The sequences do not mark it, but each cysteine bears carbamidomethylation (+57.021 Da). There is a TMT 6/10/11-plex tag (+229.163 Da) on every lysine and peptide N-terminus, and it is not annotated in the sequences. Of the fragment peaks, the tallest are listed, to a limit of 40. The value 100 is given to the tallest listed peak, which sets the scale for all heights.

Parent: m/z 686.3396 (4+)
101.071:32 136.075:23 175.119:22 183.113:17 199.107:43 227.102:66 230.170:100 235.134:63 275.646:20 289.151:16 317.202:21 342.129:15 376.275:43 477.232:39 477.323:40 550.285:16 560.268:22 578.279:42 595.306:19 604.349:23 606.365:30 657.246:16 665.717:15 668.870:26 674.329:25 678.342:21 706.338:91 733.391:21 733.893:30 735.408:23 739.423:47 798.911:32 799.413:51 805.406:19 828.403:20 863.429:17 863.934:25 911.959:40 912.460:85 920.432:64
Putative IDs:
1. SCTQVDPEMEEKDEETK	0.99
Mass error: -1.9 ppm; Explained intensity: 78%; Bonds covered: 15 of 16; Protein match: Fibronectin type-III domain-containing protein 3A (Fndc3a, Q8BX90); Taxon: Mus musculus; Neutral mass: 2741.329 Da
Labelled peaks: cleaved tag at 230.17, b4 at 706.34, y11++ M+1 at 912.46, int. PE at 227.10, b6 at 920.43, y9++ M+1 at 799.41, int. PE-CO at 199.11, y1 at 376.28, b3 at 578.28, y2 at 477.32, y11++ at 911.96, b2 at 477.23, y9++ at 798.91, Imm-Q at 101.07, y3 at 606.37, y8++ M+1 at 733.89, y7++ at 668.87, y10++ M+1 at 863.93, y4 at 735.41, y6++ at 604.35, b3-H2O at 560.27, a4 at 678.34, y8++ at 733.39, b1 at 317.20, b5 at 805.41, y10++ at 863.43, a3 at 550.29, int. DPE at 342.13

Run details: In terms of species, the sample is from Mus musculus. Recorded for this sample: material: primary lung fibroblasts; tmt channels: control, hypoosmotic, hyperosmotic, low temperature, high temperature (duplicates) mixed in one run. Proteolytic enzyme: trypsin. Spectra from Q Exactive, fragmentation method HCD.